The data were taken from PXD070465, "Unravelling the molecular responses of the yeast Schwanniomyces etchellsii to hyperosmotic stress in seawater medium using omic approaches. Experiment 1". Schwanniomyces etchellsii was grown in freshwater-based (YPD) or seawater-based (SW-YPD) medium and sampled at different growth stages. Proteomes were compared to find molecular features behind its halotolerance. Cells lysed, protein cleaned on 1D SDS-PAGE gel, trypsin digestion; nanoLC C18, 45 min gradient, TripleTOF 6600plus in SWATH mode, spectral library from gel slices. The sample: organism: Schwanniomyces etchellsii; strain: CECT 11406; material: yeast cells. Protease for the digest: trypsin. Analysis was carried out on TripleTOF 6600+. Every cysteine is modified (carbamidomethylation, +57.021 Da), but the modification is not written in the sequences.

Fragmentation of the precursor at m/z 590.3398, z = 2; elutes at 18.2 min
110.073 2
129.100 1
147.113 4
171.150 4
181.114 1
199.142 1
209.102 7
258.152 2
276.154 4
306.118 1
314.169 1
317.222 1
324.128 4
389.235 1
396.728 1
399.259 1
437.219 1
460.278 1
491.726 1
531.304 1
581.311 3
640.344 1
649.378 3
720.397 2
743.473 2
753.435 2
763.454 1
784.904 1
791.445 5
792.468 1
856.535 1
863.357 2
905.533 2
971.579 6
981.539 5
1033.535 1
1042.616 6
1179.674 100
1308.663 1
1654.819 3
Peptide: HADILVAAIEK (firm, 99%)
Modified residues: none; Monoisotopic mass: 1178.6659 Da; Intensity explained: 80%; Backbone bonds with an ion: 9 of 10; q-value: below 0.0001
Fragment ions: 1179.674 [prec], 209.102 [b2], 1042.616 [y10], 971.579 [y9], 791.445 [b8], 276.154 [y2], 147.113 [y1], 324.128 [b3], 649.378 [b6], 720.397 [b7], 743.473 [y7], 110.073 [Imm-H], 437.219 [b4], 460.278 [y4], 314.169 [internal AIE], 531.304 [y5], 306.118 [b3-H2O], 389.235 [y3], 856.535 [y8]